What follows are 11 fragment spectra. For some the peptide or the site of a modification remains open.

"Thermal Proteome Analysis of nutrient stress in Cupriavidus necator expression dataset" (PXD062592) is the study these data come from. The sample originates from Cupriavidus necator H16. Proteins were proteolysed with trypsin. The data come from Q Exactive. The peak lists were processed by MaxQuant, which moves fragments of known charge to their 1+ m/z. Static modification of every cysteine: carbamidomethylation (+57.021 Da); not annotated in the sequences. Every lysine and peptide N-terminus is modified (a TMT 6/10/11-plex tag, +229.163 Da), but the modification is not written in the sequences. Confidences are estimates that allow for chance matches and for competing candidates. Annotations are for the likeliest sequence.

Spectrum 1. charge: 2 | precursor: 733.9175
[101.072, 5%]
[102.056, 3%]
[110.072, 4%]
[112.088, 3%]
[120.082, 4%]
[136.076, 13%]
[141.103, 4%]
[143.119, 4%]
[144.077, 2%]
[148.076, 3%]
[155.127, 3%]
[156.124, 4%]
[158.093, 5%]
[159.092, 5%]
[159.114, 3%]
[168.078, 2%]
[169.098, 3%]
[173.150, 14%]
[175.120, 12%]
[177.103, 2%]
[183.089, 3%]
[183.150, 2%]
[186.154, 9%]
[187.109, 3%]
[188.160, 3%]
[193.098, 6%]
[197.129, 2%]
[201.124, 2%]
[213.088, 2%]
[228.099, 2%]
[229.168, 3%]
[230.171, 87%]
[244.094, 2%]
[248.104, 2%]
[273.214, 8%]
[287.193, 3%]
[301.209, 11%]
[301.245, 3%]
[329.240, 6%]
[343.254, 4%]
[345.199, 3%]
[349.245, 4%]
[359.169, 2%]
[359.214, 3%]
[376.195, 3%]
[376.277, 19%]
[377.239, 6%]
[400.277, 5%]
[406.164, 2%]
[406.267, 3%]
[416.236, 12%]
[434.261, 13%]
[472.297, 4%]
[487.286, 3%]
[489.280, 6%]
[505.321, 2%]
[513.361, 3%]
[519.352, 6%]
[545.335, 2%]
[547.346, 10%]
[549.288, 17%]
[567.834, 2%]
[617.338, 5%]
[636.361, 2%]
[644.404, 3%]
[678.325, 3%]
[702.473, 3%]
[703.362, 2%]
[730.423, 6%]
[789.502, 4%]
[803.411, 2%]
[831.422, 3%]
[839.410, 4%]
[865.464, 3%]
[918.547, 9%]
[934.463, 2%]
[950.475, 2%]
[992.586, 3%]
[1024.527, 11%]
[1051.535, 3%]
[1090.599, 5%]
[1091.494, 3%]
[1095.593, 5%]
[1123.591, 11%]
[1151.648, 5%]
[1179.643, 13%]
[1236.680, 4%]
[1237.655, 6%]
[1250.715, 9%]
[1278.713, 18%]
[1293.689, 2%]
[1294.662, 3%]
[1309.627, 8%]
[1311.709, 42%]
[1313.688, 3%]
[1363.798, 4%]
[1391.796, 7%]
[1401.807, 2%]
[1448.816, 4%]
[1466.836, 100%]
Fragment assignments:
- y(5), 702.473
- y(6) +S, 789.502
- y(7) +E, 918.547
- y(9) +GD, 1090.599
- b(1) +F, 377.239
- b(2) +G, 434.261
- b(3) +D, 549.288
- b(4) +E, 678.325
- b(7) +SGK, 1179.643
- b(8) +V, 1278.713
- b(9) +I, 1391.796
- a(1), 349.245
- a(2), 406.267
- a(7), 1151.648
- a(8), 1250.715
- a(9), 1363.798
- p, 1466.836
- immonium E, 102.056
- immonium F, 120.082
- tag ion, 230.171
Assignment: FGDESGKVIG (confidence 99%)
Calculated monoisotopic mass: 1465.8182 Da; Precursor mass error: +1.5 ppm; Matched intensity: 45%; Bonds covered: 8 of 9; Termini: one end was not made by the enzyme

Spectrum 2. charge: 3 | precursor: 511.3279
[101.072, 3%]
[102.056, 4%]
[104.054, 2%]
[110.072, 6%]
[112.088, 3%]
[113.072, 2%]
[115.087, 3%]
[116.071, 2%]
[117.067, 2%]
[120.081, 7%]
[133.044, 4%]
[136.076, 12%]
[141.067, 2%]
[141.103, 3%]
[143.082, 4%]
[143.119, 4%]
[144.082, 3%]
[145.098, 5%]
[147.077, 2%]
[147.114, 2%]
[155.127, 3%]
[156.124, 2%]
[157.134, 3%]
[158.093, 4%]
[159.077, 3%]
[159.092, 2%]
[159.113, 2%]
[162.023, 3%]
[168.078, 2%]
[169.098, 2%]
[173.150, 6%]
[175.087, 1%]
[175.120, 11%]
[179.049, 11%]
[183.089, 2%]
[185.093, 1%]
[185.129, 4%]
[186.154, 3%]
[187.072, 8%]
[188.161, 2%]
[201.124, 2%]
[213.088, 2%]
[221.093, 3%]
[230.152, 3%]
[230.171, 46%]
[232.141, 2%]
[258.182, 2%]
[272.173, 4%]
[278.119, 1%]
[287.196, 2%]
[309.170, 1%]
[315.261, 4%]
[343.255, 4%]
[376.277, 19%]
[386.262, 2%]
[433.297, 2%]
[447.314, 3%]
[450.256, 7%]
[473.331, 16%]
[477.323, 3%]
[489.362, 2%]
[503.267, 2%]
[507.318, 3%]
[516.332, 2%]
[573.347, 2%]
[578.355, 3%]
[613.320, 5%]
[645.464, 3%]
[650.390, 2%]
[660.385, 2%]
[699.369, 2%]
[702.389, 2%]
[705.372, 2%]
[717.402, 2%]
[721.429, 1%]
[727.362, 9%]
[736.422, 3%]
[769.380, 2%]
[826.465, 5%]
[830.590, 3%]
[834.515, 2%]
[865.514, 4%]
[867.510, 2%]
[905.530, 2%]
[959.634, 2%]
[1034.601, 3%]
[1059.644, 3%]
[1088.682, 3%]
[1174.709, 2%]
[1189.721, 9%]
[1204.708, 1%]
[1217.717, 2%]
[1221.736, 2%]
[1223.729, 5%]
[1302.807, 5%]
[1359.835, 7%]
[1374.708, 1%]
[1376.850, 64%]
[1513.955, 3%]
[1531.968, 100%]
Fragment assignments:
- y(1) +K, 376.277
- y(2) +P, 473.331
- y(3) +K, 830.590
- y(4) +E, 959.634
- y(5) +E, 1088.682
- y(6) +T, 1189.721
- b(1) +I, 343.255
- b(3) +TE, 573.347
- b(4) +E, 702.389
- b(5) +K, 1059.644
- a(1), 315.261
- p, 1531.968
- immonium E, 102.056
- tag ion, 230.171
Assignment: ITEEKPK (confidence 90%)
Calculated monoisotopic mass: 1530.9590 Da; Precursor mass error: +1.9 ppm; Matched intensity: 39%; Bonds covered: 6 of 6; Termini: one end was not made by the enzyme

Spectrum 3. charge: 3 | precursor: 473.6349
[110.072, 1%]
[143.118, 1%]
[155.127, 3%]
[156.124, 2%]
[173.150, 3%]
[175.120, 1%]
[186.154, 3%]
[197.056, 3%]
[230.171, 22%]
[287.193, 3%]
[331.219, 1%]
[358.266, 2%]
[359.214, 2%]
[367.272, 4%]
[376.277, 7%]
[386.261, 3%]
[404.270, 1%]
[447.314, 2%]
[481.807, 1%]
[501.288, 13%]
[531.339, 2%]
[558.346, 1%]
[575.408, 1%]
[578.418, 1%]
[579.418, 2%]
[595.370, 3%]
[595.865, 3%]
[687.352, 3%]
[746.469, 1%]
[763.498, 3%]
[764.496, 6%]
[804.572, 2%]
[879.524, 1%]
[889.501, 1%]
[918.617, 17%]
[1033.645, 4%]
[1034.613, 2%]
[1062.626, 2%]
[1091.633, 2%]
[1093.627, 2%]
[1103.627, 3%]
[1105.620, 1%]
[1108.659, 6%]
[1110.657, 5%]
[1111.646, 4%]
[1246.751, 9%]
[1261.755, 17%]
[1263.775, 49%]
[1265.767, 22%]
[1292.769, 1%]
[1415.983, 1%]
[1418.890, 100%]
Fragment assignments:
- y(1) +K, 376.277
- y(2) 2+ +K, 367.272
- y(3) +A, 804.572
- y(4) +N, 918.617
- y(5) +D, 1033.645
- b(1) +G, 287.193
- b(2) +V, 386.261
- b(3) +D, 501.288
- y(6)-NH3 2+, 558.346
- a(2), 358.266
- p, 1418.890
- tag ion, 230.171
Assignment: GVDNAKK (confidence 99%)
Calculated monoisotopic mass: 1417.8861 Da; Precursor mass error: -2.3 ppm; Matched intensity: 49%; Bonds covered: 6 of 6; Termini: one end was not made by the enzyme

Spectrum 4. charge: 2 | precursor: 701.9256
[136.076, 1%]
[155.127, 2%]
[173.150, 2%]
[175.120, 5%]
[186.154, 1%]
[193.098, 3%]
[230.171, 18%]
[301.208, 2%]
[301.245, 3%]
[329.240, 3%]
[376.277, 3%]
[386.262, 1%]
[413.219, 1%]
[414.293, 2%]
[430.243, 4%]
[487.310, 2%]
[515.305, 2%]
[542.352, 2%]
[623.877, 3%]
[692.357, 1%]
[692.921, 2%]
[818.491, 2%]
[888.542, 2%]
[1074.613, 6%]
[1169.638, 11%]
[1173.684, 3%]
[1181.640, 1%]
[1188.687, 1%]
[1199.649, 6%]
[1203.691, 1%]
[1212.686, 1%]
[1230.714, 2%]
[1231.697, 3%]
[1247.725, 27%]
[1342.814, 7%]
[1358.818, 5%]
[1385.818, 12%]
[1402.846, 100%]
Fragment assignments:
- y(1) +R, 175.120
- y(4) +PGT, 430.243
- y(6) +TK, 888.542
- y(8) +GE, 1074.613
- b(1) +V, 329.240
- b(2) +G, 386.262
- b(3) +E, 515.305
- b(5) 2+ +TK, 487.310
- y(4)-NH3, 413.219
- a(1), 301.245
- p-H2O 2+, 692.921
- p, 1402.846
- tag ion, 230.171
Assignment: VGETKPGTR (confidence 75%); other (confidence 25%)

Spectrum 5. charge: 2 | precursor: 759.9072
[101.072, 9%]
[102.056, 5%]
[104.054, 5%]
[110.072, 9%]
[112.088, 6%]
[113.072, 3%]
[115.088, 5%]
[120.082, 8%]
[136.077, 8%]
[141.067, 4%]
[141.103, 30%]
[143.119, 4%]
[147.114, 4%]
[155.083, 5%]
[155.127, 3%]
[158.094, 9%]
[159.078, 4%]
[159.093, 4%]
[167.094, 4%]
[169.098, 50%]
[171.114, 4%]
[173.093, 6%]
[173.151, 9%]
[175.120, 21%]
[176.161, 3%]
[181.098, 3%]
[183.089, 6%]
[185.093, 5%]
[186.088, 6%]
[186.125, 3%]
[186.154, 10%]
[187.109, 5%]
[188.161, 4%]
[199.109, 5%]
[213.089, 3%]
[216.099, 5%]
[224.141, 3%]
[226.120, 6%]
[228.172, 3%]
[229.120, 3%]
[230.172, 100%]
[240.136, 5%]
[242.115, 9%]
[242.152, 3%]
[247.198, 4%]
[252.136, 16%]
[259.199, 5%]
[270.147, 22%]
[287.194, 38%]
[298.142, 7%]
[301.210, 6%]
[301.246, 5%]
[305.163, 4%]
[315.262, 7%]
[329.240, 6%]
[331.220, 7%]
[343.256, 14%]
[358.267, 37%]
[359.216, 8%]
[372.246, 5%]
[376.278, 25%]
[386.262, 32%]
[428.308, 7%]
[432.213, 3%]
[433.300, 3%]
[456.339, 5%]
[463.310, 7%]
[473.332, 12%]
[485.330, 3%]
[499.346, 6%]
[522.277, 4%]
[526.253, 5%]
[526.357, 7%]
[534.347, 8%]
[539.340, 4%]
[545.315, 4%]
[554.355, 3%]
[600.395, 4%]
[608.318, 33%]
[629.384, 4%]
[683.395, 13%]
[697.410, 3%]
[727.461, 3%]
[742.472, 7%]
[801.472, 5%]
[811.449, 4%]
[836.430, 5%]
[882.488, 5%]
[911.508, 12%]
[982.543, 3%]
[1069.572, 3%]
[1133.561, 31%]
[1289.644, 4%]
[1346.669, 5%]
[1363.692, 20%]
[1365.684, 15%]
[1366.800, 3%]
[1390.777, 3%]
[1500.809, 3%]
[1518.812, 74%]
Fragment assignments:
- y(1) +R, 175.120
- y(5), 608.318
- y(7) +ID, 836.430
- y(10) +PAE, 1133.561
- b(1) +G, 287.194
- b(2) +V, 386.262
- b(4) +PA, 554.355
- b(5) +E, 683.395
- b(7) +ID, 911.508
- b(8) +A, 982.543
- b(9) +S, 1069.572
- y(1)-NH3, 158.094
- y(2)-NH3, 305.163
- a(1), 259.199
- a(2), 358.267
- a(4), 526.357
- p, 1518.812
- int. PAE, 298.142
- int. PAEID, 526.253
- immonium Q, 101.072
- immonium E, 102.056
- immonium R-NH3, 112.088
- immonium F, 120.082
- tag ion, 230.172
Assignment: GVPAEIDASQFR (confidence 99%)
Calculated monoisotopic mass: 1517.8041 Da; Precursor mass error: -2.8 ppm; Matched intensity: 47%; Bonds covered: 8 of 11; Termini: one end was not made by the enzyme

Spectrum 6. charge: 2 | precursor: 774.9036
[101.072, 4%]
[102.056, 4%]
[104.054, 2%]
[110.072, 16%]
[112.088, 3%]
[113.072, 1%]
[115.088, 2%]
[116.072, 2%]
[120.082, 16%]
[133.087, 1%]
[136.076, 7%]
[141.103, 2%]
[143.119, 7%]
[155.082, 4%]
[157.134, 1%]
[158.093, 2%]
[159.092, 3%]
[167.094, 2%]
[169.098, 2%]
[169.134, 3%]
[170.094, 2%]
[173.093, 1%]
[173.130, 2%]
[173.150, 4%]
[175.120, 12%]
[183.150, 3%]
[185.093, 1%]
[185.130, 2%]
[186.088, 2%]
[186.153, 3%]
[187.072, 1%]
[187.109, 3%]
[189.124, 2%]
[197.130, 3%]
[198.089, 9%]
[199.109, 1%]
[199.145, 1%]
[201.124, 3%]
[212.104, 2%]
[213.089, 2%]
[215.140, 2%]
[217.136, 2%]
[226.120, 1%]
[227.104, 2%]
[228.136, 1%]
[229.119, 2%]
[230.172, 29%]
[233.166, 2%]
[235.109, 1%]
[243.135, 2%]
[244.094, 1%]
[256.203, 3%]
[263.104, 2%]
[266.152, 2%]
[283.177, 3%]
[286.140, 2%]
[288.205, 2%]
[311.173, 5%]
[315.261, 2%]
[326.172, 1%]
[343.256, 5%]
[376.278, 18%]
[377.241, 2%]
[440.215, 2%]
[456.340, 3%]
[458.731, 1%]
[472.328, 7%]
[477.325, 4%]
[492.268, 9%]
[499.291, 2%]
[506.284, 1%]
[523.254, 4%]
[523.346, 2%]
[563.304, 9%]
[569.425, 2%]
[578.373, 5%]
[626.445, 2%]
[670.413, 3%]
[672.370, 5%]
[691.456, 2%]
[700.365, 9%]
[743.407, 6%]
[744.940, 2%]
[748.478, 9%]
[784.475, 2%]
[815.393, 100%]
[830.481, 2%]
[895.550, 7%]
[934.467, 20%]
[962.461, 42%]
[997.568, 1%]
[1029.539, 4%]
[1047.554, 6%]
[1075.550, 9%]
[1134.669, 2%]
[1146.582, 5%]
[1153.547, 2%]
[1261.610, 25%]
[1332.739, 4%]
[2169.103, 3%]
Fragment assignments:
- y(2) +VA, 189.124
- b(1) +F, 377.241
- b(2) +D, 492.268
- b(3) +A, 563.304
- b(4) +H, 700.365
- b(5) +D, 815.393
- b(6) +F, 962.461
- b(7) +I, 1075.550
- b(8) +A, 1146.582
- b(9) +D, 1261.610
- a(4), 672.370
- a(6), 934.467
- a(7), 1047.554
- int. IA-CO, 157.134
- int. IA, 185.130
- int. DA, 187.072
- int. VV, 199.145
- int. DF-CO, 235.109
- int. DF, 263.104
- int. ADV, 286.140
- immonium H, 110.072
- immonium F, 120.082
- tag ion, 230.172
Assignment: FDAHDFIADVVA (confidence 90%)
Calculated monoisotopic mass: 1547.7823 Da; Precursor mass error: +6.7 ppm; Matched intensity: 57%; Bonds covered: 10 of 11; Termini: one end was not made by the enzyme

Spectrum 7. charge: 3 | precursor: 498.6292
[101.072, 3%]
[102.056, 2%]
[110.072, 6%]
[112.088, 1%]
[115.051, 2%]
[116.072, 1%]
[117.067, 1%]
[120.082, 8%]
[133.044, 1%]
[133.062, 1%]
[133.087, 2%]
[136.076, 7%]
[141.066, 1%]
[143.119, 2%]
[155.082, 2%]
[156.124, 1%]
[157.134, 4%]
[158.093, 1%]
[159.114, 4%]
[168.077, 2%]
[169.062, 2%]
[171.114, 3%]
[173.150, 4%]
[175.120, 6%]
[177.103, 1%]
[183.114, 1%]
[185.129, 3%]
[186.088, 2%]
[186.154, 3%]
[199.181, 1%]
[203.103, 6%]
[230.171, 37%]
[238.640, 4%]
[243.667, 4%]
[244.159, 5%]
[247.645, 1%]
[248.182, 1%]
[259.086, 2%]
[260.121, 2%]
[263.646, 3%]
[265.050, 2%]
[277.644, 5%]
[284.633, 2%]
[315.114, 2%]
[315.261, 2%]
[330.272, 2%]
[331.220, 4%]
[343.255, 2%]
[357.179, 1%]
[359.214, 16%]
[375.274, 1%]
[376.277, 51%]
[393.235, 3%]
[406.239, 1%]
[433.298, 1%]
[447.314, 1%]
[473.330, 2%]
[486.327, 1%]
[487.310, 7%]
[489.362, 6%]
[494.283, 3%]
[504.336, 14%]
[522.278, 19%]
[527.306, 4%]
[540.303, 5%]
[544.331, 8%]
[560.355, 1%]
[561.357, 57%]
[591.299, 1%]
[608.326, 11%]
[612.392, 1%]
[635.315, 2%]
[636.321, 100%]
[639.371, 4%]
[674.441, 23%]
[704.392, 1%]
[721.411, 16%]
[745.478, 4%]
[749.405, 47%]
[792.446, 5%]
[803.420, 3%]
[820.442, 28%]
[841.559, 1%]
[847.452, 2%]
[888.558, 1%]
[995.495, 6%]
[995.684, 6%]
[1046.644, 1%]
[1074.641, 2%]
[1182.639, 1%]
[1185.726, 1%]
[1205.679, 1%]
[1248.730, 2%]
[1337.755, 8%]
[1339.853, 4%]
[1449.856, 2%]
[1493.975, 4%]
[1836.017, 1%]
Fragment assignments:
- y(1) +K, 376.277
- y(2) +Q, 504.336
- y(3) +G, 561.357
- y(4) +L, 674.441
- y(5) +A, 745.478
- b(1) +E, 359.214
- b(2) +Y, 522.278
- b(3) +N, 636.321
- b(4) +L, 749.405
- b(5) +A, 820.442
- y(2)-H2O, 486.327
- y(2)-NH3, 487.310
- y(2)-NH3 2+, 244.159
- y(3)-NH3, 544.331
- b(5)-NH3, 803.420
- a(1), 331.220
- a(2), 494.283
- a(3), 608.326
- a(4), 721.411
- a(5), 792.446
- int. LG-CO, 143.119
- int. LA-CO, 157.134
- int. GQ-CO, 158.093
- int. LG, 171.114
- int. LA, 185.129
- int. GQ, 186.088
- immonium Q, 101.072
- immonium E, 102.056
- immonium Y, 136.076
- tag ion, 230.171
Assignment: EYNLALGQK (confidence 99%)
Calculated monoisotopic mass: 1492.8655 Da; Precursor mass error: +0.2 ppm; Matched intensity: 74%; Bonds covered: 8 of 8; Termini: one end was not made by the enzyme

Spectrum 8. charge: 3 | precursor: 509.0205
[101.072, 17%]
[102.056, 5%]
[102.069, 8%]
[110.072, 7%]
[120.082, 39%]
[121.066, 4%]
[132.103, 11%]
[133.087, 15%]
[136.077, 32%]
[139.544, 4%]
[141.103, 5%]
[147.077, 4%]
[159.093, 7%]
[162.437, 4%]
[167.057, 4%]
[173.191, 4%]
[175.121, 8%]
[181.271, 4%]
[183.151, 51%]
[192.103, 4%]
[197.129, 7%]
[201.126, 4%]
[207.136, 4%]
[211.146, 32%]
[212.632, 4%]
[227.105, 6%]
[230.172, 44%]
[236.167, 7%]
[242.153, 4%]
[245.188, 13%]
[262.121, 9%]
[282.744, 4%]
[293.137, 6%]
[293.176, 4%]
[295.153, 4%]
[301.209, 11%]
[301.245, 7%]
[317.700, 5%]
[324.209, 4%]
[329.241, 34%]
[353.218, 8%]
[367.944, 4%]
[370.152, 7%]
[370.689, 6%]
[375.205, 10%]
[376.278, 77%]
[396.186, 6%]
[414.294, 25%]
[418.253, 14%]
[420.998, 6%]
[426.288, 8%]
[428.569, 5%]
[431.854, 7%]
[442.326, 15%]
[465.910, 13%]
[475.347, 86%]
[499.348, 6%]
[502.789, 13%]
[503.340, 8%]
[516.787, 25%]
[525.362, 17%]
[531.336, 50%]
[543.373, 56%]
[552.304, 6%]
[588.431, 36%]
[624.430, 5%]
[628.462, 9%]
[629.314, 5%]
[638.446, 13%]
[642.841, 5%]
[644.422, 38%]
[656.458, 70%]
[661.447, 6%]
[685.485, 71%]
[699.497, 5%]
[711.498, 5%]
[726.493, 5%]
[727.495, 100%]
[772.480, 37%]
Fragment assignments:
- y(1) +K, 376.278
- y(2) +V, 475.347
- y(3) +L, 588.431
- y(4) +P, 685.485
- b(1) +V, 329.241
- b(2) +L, 442.326
- b(3) +T, 543.373
- b(4) +L, 656.458
- b(5) +A, 727.495
- b(3)-H2O, 525.362
- b(4)-H2O, 638.446
- a(1), 301.245
- a(4), 628.462
- a(5), 699.497
- int. LP-CO, 183.151
- int. LP, 211.146
- tag ion, 230.172
Assignment: VLTLALPLVK (confidence 99%)
Calculated monoisotopic mass: 1524.0420 Da; Precursor mass error: -1.5 ppm; Matched intensity: 54%; Bonds covered: 9 of 9; Termini: one end was not made by the enzyme

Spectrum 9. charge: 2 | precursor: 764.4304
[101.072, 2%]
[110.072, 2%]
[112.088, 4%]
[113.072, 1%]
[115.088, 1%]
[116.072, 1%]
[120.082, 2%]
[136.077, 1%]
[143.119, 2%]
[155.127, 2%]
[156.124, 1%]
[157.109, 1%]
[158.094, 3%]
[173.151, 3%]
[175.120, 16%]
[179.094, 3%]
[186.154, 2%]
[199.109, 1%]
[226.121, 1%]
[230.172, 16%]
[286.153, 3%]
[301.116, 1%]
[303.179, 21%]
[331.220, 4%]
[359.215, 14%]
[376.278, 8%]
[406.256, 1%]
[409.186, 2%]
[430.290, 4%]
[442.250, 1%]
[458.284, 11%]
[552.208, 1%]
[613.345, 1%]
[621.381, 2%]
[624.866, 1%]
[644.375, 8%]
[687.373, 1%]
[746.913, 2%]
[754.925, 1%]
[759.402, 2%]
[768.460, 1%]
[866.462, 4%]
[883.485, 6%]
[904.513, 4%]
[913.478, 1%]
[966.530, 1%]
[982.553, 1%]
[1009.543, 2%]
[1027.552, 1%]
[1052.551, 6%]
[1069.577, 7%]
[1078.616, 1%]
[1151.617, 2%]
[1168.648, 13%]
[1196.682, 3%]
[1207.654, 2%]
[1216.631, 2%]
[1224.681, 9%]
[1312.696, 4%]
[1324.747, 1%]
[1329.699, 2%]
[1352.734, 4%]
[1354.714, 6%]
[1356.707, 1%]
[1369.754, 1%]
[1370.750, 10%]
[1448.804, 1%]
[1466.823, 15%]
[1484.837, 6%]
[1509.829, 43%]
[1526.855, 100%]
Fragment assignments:
- y(1) +R, 175.120
- y(2) +Q, 303.179
- y(5) +VLE, 644.375
- y(6) +D, 759.402
- y(9) +PGR, 1069.577
- y(10) +V, 1168.648
- b(1) +E, 359.215
- b(2) +V, 458.284
- b(5) +PGR, 768.460
- b(6) +D, 883.485
- b(6) 2+, 442.250
- b(7) +V, 982.553
- b(9) +LE, 1224.681
- b(10) +Q, 1352.734
- y(1)-H2O, 157.109
- y(1)-NH3, 158.094
- y(2)-NH3, 286.153
- y(9)-NH3, 1052.551
- y(10)-NH3, 1151.617
- b(6)-NH3, 866.462
- b(8)-NH3, 1078.616
- b(9)-NH3, 1207.654
- a(1), 331.220
- a(2), 430.290
- a(9), 1196.682
- a(10), 1324.747
- p-H2O 2+, 754.925
- p, 1526.855
- immonium Q, 101.072
- immonium R-NH3, 112.088
- tag ion, 230.172
Assignment: EVPGRDVLEQR picked at isotope +1 (confidence 99%)
Calculated monoisotopic mass: 1525.8415 Da; Matched intensity: 65%; Bonds covered: 7 of 10

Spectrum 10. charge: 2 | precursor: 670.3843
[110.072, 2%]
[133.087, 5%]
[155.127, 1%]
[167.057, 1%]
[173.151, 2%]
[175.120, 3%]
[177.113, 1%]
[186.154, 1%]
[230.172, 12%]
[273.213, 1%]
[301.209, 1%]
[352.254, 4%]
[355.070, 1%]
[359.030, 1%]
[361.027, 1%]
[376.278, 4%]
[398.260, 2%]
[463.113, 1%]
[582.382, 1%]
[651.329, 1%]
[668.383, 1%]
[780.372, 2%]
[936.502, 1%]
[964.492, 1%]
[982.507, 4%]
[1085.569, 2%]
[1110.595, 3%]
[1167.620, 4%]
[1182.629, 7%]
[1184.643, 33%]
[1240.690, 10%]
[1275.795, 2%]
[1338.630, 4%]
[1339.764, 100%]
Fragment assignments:
- y(1) +K, 376.278
- b(1) +A, 301.209
- b(4) +QAE(na), 651.329
- b(5) +E, 780.372
- b(7) +IA, 964.492
- a(1), 273.213
- a(7), 936.502
- p, 1339.764
- tag ion, 230.172
Assignment: AQAEEIAK + a sodium ion in place of a proton (+21.982 Da) (site open) (confidence 40%); other (confidence 60%)

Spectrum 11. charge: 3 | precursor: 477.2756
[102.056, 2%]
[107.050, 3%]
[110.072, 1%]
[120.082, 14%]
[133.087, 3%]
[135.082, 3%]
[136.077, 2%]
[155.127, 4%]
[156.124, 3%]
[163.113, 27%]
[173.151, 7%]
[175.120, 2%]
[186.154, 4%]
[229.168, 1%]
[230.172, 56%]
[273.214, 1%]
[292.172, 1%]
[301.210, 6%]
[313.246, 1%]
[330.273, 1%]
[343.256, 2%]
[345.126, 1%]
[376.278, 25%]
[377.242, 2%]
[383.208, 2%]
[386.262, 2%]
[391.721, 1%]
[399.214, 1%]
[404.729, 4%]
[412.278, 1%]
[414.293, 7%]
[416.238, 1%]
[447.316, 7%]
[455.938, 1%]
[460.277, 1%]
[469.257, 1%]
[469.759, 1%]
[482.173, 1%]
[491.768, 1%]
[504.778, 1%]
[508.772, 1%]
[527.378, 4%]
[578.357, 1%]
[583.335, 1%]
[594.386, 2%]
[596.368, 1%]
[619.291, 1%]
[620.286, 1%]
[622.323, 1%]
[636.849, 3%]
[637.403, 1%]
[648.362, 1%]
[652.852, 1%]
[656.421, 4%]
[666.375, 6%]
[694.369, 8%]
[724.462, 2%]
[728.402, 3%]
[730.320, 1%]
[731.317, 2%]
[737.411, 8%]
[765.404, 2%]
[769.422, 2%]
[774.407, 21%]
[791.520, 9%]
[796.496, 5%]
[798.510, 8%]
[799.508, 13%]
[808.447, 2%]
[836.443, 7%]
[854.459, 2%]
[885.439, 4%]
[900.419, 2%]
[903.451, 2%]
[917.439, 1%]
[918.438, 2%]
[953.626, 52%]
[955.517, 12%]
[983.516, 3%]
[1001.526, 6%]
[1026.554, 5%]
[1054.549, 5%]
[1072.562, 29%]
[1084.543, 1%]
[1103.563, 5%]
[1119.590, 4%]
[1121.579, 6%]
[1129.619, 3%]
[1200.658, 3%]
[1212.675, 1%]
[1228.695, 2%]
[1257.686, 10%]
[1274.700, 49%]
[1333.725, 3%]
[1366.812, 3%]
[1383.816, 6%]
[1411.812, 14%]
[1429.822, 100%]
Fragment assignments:
- y(1) +K, 376.278
- y(2) +A, 447.316
- y(3) +F, 594.386
- y(6) +E(ca)AA, 903.451
- y(7) 2+ +L, 508.772
- y(8) +L, 1129.619
- b(1) +A, 301.210
- b(2) +L, 414.293
- b(3) +L, 527.378
- b(4) +E(ca), 694.369
- b(5) +A, 765.404
- b(6) +A, 836.443
- b(7) +F, 983.516
- b(8) +A, 1054.549
- y(6)-H2O, 885.439
- a(1), 273.214
- a(4), 666.375
- a(5), 737.411
- a(6), 808.447
- a(7), 955.517
- a(8), 1026.554
- p, 1429.822
- immonium F, 120.082
- tag ion, 230.172
Assignment: ALLEAAFAK plus a calcium ion in place of two protons (+37.947 Da), site not determined (confidence 90%)